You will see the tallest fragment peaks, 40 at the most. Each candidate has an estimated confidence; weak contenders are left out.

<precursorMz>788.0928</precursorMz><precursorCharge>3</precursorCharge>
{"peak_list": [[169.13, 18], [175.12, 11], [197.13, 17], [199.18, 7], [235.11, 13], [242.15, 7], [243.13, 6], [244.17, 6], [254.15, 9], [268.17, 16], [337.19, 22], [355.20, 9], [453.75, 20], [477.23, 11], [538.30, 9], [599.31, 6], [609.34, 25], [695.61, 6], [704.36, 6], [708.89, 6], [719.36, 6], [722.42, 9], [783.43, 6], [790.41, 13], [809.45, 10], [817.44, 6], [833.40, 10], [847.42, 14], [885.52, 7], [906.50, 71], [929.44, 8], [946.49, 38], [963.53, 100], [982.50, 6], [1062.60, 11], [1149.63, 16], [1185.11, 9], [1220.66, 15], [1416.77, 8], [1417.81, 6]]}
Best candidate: YAIELEAGVPVASVGPSIASIYR [0.99]
Molecular formula: C108H172N26O33; Precursor mass error: -0.6 ppm; Explained intensity: 78%; Bonds covered: 15 of 22; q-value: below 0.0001; Protein: Glutamine--fructose-6-phosphate transaminase (Pden_2476, A1B4W9); Location: 60-82; Protein's organism: Paracoccus denitrificans; Observed mass: 2361.257 Da; Order taken from the database: Y1-A2, I3-E4, L5-E6, A7-G8, P10-V11, S20-Y22
Annotation: 169.13 int. VP-CO, 175.12 y(1), 197.13 int. VP, 235.11 b(2), 243.13 int. IE, 254.15 int. GVP, 268.17 int. PVA, 355.20 int. PVAS, 453.75 y(8)++, 477.23 b(4), 538.30 y(4), 609.34 y(5), 708.89 y(14)++, 719.36 b(6), 722.42 y(6), 809.45 y(7), 847.42 b(8), 906.50 y(8), 946.49 b(9), 963.53 y(9), 1062.60 y(10), 1149.63 y(11), 1220.66 y(12), 1416.77 y(14)

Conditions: The sample under study is from Paracoccus denitrificans SD1. Conditions of this sample: material: cells. Protease for the digest: trypsin. Measured on Orbitrap Exploris 480 (HCD).